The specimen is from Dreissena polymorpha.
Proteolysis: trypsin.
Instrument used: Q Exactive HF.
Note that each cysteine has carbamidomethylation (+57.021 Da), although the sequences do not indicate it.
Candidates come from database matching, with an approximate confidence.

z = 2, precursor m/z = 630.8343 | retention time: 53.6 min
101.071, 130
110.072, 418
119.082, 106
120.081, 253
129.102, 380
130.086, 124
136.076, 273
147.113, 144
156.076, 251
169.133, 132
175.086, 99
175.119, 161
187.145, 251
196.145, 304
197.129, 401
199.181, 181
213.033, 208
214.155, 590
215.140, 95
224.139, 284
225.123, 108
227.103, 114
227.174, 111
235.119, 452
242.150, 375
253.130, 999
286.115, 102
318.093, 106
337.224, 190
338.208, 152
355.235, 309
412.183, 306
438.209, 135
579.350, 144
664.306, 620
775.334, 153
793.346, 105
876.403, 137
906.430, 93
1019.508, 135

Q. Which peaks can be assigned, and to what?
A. a1 101.071, imm(H) 110.072, y1 156.076, internal-LL-CO 199.181, a2 214.155, b2-H2O 224.139, b2-NH3 225.123, internal-EP 227.103, internal-LL 227.174, y2-H2O 235.119, b2 242.150, y2 253.130, b3-H2O 337.224, b3-NH3 338.208, b3 355.235, internal-PEGQ 412.183, y4 438.209, b5-H2O 579.350, y6 664.306, y7-H2O 775.334, y7 793.346, y8 906.430, y9 1019.508

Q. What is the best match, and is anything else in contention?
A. QLLIEPEGQPH
Confidence in the match: 99%

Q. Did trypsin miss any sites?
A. None were missed.

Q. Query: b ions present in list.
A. b2 and b3.

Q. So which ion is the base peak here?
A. m/z 253.130 corresponds to y2, i.e. the last 2 residues (PH), charge 1+.